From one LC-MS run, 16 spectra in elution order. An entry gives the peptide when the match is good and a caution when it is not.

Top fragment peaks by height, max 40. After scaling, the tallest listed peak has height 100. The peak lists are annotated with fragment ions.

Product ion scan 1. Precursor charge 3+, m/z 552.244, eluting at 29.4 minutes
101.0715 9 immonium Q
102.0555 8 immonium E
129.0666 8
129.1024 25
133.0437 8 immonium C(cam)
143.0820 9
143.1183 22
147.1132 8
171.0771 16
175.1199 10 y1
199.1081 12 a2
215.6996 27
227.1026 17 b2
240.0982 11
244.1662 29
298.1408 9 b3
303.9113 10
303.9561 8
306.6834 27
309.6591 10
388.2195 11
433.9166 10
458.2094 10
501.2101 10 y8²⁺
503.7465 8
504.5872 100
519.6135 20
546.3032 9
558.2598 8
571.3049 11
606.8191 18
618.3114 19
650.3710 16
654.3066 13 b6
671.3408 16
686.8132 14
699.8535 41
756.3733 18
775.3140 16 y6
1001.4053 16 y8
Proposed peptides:
1) PEAVQEPESC[Carbamidomethyl]SEHR | 0.80

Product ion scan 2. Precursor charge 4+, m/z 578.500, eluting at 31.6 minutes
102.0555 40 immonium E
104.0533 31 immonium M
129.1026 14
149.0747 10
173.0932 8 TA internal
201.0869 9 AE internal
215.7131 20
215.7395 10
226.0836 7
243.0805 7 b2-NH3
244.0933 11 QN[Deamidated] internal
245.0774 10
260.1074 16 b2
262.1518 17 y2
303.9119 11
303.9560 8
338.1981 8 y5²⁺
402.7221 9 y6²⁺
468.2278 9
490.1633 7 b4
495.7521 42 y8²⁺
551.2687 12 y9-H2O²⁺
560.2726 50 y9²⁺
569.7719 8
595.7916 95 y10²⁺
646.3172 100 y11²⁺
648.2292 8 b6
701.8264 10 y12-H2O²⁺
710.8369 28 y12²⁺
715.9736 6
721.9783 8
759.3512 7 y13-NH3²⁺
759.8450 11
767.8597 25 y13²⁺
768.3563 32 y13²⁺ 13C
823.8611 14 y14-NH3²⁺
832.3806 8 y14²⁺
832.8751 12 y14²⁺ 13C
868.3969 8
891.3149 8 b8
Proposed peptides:
1) MQN[Deamidated]DSAENETAEGEEKRESR | 0.80
2) MQNDSAEN[Deamidated]ETAEGEEKRESR | 0.10

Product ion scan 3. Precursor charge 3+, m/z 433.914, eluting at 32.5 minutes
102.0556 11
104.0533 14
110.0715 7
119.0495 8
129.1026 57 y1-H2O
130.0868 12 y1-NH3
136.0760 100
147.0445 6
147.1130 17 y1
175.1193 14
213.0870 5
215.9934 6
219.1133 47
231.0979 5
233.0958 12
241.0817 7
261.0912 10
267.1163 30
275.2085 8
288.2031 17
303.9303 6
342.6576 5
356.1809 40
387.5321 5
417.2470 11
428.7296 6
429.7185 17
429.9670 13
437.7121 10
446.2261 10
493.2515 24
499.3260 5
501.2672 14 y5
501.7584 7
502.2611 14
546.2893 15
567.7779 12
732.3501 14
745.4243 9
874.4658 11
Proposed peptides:
1) KNILDSKPAAN[Deamidated]K | 0.55

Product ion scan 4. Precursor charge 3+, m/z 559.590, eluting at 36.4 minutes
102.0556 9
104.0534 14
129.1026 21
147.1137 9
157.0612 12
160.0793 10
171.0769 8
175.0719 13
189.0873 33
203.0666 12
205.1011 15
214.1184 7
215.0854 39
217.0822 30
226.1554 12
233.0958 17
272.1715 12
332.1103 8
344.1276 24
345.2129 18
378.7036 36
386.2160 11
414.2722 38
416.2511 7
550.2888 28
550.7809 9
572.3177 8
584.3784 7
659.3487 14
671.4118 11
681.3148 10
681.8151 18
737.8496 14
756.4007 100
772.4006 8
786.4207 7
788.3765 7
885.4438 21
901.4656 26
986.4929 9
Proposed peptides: unidentified

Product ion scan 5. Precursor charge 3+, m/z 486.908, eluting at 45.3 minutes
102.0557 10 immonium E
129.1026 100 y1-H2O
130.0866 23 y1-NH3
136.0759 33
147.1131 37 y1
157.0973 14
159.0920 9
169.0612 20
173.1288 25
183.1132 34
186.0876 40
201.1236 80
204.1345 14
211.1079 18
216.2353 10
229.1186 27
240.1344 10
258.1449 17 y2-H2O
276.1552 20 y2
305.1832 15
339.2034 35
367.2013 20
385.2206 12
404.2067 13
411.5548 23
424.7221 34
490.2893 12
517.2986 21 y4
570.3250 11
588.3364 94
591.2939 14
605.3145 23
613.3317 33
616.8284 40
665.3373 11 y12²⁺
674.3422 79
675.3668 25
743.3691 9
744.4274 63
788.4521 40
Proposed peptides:
1) QLGPEGAC[Carbamidomethyl]QQLEK isolated at M+1 | 0.85

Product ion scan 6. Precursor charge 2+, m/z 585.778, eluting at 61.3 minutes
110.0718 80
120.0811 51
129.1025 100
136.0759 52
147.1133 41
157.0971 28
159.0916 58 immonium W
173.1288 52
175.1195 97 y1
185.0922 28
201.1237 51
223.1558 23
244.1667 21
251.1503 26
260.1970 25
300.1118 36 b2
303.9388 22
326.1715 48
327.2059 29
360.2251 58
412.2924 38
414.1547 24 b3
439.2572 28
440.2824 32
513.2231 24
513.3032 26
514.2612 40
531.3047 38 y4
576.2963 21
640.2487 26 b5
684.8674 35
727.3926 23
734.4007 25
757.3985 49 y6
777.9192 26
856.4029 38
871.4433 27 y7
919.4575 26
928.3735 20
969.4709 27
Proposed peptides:
1) C[Pyro-carbamidomethyl]RNPEWGLR | 0.60

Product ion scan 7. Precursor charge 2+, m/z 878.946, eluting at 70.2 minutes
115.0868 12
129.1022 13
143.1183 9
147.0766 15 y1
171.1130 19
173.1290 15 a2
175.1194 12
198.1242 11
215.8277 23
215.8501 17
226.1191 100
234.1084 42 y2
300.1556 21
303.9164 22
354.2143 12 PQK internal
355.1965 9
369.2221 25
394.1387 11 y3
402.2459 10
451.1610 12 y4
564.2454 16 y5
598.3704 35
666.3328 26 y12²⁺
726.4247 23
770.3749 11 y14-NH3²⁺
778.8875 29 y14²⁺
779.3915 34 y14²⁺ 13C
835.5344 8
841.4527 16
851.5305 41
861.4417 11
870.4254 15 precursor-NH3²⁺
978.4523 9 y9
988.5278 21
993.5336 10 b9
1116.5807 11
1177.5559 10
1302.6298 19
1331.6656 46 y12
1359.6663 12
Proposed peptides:
1) SLPQPQKVN[Deamidated]SILGC[Carbamidomethyl]SQ | 0.95

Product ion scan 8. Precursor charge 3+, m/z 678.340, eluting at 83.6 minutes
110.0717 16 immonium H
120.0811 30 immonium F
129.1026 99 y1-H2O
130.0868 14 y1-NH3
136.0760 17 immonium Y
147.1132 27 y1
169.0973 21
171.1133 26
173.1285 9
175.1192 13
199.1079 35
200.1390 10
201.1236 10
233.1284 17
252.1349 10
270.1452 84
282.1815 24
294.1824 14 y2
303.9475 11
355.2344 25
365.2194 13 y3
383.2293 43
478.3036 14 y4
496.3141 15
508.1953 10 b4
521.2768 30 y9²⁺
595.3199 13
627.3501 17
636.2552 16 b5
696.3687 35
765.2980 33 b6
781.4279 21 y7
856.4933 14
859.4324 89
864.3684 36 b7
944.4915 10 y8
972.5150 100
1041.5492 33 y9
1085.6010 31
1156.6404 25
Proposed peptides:
1) C[Pyro-carbamidomethyl]VQHQEVKPYTMALAFK | 0.70

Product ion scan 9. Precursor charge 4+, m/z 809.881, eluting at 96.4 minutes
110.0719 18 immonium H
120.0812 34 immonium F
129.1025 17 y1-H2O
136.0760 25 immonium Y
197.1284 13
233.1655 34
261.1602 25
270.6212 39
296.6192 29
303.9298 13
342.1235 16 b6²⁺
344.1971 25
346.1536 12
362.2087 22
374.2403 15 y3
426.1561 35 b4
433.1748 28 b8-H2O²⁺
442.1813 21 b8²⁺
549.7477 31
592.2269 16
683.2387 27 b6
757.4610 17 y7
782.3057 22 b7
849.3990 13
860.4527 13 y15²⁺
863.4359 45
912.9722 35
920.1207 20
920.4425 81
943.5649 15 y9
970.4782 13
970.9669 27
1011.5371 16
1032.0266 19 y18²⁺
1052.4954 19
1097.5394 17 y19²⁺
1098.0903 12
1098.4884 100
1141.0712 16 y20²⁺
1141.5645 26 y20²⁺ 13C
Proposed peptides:
1) HAGC[Carbamidomethyl]PC[Carbamidomethyl]VTASMDDIYFDHTISVGQVVNIK isolated at M+2 | 0.90

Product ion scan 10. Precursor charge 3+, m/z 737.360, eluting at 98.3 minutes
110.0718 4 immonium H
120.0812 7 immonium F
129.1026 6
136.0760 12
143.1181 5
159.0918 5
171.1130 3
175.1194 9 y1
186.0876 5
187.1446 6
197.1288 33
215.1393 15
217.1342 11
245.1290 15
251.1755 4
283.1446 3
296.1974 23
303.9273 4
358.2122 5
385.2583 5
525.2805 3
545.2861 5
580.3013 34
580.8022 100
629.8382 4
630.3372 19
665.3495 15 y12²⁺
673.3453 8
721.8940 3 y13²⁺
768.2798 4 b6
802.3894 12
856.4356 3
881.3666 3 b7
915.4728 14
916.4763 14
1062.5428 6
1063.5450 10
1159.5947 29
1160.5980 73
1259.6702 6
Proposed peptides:
1) C[Pyro-carbamidomethyl]LC[Carbamidomethyl]VDHLPPGFSDVDALRR | 0.35

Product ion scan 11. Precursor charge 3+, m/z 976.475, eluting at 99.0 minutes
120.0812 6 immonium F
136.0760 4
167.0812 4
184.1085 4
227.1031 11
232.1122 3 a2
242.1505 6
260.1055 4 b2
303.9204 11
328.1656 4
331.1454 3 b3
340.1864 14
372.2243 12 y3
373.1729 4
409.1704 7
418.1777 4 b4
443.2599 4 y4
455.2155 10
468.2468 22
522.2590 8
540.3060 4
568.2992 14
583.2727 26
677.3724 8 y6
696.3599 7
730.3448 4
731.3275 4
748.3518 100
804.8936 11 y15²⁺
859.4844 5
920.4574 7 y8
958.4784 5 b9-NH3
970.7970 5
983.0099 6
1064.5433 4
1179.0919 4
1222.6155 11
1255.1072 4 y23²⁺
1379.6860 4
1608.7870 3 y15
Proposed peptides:
1) QMASPFTLVIDDPSGNSFVENPHAPQK isolated at M+1 | 0.90

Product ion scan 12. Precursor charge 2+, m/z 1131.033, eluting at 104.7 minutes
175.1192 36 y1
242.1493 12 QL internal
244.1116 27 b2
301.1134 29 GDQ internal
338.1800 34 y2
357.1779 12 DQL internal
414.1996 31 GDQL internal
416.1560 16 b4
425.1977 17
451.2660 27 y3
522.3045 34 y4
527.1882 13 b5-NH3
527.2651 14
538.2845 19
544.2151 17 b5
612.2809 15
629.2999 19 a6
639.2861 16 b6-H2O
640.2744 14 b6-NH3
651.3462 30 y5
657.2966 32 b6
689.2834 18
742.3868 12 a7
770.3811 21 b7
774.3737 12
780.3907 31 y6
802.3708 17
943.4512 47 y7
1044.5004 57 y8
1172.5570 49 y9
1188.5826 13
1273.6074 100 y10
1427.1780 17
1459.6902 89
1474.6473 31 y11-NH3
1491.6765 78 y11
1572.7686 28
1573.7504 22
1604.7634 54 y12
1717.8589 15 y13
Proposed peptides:
1) GWGDQLIW[Dioxidation]TQTYEEALYR | 0.90

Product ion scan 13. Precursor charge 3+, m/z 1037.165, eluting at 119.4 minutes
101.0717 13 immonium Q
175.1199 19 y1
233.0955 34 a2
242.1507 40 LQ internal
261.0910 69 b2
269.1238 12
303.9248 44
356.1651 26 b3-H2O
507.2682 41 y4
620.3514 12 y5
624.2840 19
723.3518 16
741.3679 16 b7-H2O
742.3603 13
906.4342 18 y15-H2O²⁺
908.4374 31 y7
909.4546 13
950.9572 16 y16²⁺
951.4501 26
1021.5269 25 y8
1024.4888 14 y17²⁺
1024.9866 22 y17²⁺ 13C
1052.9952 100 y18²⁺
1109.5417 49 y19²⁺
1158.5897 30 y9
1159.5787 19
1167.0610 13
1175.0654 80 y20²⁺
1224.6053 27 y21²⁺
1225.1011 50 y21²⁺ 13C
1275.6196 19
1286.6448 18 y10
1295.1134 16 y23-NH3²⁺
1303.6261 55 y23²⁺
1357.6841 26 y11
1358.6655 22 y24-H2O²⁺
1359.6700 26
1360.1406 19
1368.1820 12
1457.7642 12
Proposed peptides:
1) EMLQGTVMLGFADEEVAQHLC[Carbamidomethyl]QIGQFR isolated at M+2 | 0.99

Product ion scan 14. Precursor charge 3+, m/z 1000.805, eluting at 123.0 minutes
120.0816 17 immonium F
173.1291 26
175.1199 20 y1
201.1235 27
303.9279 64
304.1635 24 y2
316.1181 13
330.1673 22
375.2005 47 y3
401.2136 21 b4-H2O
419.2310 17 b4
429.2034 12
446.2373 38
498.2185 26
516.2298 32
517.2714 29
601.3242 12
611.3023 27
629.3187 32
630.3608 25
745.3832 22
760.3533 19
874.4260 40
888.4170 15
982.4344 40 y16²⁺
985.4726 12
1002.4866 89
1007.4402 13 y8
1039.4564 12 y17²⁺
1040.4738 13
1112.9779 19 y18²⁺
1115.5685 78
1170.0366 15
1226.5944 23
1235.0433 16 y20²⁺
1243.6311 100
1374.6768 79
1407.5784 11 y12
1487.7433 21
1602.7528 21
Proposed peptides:
1) LGTFIMLFNPW[Dioxidation]LQADDVFM[Oxidation]SNHAER | 0.35

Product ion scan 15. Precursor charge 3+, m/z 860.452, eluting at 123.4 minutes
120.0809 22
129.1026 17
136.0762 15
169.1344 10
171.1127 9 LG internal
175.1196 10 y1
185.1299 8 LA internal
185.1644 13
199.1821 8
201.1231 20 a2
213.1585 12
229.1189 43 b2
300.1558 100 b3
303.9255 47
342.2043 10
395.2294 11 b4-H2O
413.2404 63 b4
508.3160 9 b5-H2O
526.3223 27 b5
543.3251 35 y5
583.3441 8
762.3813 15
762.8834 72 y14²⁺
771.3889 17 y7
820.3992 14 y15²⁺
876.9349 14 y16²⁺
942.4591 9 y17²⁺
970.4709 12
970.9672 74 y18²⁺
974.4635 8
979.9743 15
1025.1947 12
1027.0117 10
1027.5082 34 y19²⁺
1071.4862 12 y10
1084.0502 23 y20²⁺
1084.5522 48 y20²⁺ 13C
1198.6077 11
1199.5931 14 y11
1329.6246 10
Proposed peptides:
1) DLAILLGMLDPVEKDANN[Ammonia-loss]MPVTAR | 0.65
2) DLAILLGMLDPVEKDAN[Ammonia-loss]NMPVTAR | 0.05

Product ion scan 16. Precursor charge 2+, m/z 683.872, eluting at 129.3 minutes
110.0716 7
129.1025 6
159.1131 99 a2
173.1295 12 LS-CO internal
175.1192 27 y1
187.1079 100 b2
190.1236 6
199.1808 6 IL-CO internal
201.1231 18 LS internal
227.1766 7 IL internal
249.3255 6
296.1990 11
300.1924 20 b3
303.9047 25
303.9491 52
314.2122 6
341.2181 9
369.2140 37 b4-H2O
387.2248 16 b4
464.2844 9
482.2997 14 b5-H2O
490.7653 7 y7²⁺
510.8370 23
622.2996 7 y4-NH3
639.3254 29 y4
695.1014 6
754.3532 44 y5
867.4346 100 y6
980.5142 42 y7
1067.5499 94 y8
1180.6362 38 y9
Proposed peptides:
1) SVLSILDW[Dioxidation]FVR | 0.85

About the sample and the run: Organism: Mus musculus. The sample: genotype: wild type; health: healthy. Enzyme: trypsin. Spectra were acquired by HCD fragmentation; the instrument was Q Exactive HF-X.